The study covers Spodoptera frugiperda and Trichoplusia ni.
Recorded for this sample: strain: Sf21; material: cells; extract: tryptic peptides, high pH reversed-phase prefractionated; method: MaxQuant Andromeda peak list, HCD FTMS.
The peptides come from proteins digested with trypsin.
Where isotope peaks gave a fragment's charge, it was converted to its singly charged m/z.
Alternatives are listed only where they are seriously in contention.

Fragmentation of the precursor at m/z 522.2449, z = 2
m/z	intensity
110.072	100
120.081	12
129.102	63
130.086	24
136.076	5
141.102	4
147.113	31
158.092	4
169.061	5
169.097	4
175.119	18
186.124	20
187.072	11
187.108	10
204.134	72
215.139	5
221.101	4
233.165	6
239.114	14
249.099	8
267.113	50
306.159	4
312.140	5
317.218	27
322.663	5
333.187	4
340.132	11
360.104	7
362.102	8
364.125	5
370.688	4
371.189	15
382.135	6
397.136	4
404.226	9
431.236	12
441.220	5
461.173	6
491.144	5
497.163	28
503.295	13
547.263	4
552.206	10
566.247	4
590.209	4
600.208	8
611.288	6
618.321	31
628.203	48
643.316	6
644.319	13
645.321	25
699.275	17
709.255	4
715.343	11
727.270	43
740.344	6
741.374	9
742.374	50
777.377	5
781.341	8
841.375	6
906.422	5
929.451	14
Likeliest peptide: HEDDMVIGK [0.99]
Mods: none
Formula: C43H70N12O16S
Calculated monoisotopic mass: 1042.4753 Da
Precursor error: -0.1 ppm
Explained intensity: 60%
Bond coverage: 8 of 8
Precursor neutral mass: 1042.475 Da
Order not fixed by the main ion series: none
Peak annotations: 110.07 = H immonium; 129.10 = y1-18; 130.09 = y1-17; 147.11 = y1; 186.12 = y2-18; 187.11 = y2-17; 204.13 = y2; 239.11 = a2; 249.10 = b2-18; 317.22 = y3; 360.10 = internal EDD; 362.10 = internal DDM; 364.13 = b3-18; 382.14 = b3; 461.17 = internal DDMV; 491.14 = internal EDDM; 497.16 = b4; 600.21 = a5; 628.20 = b5; 645.32 = y6-17; 699.28 = a6; 709.26 = b6-18; 727.27 = b6; 777.38 = y7; 906.42 = y8